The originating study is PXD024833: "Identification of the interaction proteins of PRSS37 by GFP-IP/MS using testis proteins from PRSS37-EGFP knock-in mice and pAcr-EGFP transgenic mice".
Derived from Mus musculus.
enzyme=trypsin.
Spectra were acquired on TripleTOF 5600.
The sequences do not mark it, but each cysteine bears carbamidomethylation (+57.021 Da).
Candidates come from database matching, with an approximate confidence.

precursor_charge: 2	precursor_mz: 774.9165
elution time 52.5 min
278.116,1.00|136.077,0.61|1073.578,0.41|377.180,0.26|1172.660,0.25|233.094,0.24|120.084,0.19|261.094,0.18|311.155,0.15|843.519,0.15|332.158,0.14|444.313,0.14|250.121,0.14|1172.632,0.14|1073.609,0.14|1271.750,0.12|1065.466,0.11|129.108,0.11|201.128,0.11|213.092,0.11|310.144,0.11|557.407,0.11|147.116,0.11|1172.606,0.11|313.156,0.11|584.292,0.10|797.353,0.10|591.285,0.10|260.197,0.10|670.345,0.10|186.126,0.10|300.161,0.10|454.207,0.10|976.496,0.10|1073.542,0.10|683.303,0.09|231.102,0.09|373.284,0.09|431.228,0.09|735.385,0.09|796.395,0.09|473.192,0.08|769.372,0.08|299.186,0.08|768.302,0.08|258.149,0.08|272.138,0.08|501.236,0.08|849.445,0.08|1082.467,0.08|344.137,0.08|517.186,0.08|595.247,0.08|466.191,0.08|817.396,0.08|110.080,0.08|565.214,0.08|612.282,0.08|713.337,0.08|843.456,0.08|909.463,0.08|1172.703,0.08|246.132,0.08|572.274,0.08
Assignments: 147.116 -> y1, 260.197 -> y2, 373.284 -> y3, 444.313 -> y4, 557.407 -> y5, 1073.578 -> y10, 1172.660 -> y11, 1271.750 -> y12, 278.116 -> b2, 377.180 -> b3, 261.094 -> b2-NH3, 250.121 -> a2, 136.077 -> imm Y
Peptide call: YNVVTEGNDIALLK
Estimated probability: 99%
PTMs: none
Molecular formula: C69H113N17O23
Precursor mass error: -0.7 ppm
Share of listed intensity explained: 41%
Bond coverage: 8 of 13
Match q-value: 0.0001
Protein match: Acrosin (Acr, P23578)
Position in protein: 135-148
Precursor neutral mass: 1547.818 Da
Residues whose order the peaks leave open: Y1-N2, T5-D9